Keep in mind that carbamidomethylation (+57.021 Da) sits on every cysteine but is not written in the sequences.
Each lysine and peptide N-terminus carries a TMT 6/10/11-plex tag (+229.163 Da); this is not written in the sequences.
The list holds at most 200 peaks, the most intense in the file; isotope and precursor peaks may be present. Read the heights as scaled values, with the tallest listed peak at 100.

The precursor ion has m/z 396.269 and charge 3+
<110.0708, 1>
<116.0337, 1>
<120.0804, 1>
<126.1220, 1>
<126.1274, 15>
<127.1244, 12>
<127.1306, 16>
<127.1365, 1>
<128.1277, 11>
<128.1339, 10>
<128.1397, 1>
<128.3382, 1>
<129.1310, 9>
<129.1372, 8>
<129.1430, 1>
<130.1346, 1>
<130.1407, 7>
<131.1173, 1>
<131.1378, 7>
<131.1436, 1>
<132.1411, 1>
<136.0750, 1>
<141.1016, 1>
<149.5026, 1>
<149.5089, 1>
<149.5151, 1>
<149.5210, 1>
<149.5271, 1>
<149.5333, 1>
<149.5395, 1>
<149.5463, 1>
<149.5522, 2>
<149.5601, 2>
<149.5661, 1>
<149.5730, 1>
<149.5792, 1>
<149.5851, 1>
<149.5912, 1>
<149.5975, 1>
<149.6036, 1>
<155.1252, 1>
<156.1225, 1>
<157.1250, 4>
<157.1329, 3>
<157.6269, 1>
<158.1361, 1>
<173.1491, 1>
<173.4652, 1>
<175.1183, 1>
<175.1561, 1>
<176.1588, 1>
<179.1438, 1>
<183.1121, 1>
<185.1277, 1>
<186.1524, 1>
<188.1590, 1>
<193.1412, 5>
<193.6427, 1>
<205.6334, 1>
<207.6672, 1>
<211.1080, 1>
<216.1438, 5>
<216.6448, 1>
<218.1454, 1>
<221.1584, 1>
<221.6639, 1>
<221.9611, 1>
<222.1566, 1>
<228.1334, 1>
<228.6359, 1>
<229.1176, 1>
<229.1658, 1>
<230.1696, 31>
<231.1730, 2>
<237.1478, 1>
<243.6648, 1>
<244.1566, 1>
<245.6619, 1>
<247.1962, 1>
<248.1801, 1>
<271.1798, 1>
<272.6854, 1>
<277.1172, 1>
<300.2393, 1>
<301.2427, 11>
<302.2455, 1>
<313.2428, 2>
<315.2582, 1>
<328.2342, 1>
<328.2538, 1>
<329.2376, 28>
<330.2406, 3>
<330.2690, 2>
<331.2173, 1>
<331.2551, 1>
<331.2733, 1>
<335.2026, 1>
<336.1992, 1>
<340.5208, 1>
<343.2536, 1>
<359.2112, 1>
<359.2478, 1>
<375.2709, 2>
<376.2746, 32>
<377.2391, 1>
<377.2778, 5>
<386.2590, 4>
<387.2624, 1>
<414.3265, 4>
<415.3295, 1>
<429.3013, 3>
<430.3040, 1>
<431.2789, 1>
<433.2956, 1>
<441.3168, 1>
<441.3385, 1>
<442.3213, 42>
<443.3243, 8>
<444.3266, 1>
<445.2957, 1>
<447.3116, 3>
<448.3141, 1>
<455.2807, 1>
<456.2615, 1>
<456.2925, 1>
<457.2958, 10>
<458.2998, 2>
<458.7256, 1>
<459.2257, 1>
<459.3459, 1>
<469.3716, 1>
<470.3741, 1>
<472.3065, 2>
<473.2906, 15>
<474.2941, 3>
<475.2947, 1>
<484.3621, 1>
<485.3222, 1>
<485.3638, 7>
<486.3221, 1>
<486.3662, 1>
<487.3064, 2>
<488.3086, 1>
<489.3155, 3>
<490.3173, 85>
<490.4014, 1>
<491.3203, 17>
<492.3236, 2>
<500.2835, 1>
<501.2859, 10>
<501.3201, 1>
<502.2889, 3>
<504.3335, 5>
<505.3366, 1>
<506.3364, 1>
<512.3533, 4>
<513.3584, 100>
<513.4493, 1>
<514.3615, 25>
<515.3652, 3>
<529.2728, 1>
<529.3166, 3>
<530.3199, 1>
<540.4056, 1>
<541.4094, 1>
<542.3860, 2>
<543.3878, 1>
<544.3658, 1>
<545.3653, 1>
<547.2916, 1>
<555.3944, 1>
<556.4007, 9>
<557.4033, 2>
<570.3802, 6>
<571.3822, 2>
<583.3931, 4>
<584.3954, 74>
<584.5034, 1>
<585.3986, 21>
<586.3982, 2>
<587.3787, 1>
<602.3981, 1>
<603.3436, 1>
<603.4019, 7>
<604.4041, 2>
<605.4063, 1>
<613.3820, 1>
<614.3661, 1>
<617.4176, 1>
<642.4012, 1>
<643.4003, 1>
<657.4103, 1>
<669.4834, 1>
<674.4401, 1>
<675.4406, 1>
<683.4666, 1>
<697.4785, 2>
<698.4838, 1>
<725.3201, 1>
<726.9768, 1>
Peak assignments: 376.27 y(1) +K; 490.32 y(2) +N; 245.66 y(2)++; 603.40 y(3) +I; 674.44 y(4) +A; 329.24 b(1) +V; 442.32 b(2) +I; 513.36 b(3) +A; 584.40 b(4) +A; 697.48 b(5) +I; 359.25 y(1)-NH3; 472.31 y(2)-H2O; 473.29 y(2)-NH3; 237.15 y(2)-NH3++; 657.41 y(4)-NH3; 301.24 a(1); 414.33 a(2); 485.36 a(3); 556.40 a(4); 669.48 a(5); 157.13 internal IA-CO; 185.13 internal IA; 228.13 internal IN; 230.17 cleaved tag; 126.12 tag reporter; 126.13 tag reporter; 127.12 tag reporter; 127.13 tag reporter; 127.14 tag reporter; 128.13 tag reporter; 128.13 tag reporter; 128.14 tag reporter; 129.13 tag reporter; 129.14 tag reporter; 129.14 tag reporter; 130.13 tag reporter; 130.14 tag reporter; 131.14 tag reporter; 131.14 tag reporter; 132.14 tag reporter iso1; 158.14 internal IA-CO iso1; 231.17 cleaved tag iso1; 302.25 a(1) iso1; 330.24 b(1) iso1; 377.28 y(1) iso1; 415.33 a(2) iso1; 443.32 b(2) iso1; 444.33 b(2) iso2; 474.29 y(2)-NH3 iso1; 475.29 y(2)-NH3 iso2; 486.37 a(3) iso1; 491.32 y(2) iso1; 492.32 y(2) iso2; 514.36 b(3) iso1; 515.37 b(3) iso2; 557.40 a(4) iso1; 585.40 b(4) iso1; 586.40 b(4) iso2; 604.40 y(3) iso1; 605.41 y(3) iso2; 675.44 y(4) iso1; 698.48 b(5) iso1
Putative IDs:
1) VIAAINK, 99%
Modifications: only the fixed ones; Chemical formula: C49[13C]8H101N11[15N]2O13; Share of listed intensity explained: 81%; Bonds covered: 6 of 6; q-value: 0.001; Source protein: Probable electron transfer flavoprotein subunit alpha (CTHT_0034170, G0S648); Neutral mass: 1185.785 Da

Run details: The analysed material came from Thermochaetoides thermophila. Recorded for this sample: strain: CGMCC 3.17990; material: mycelium; medium: CCM medium; time: 3 days growth; temperature: 30, 50 and 55 °C mixed in one TMT set; fraction: 8. Proteolytic enzyme: trypsin. Instrument and fragmentation method: Q Exactive Plus, HCD.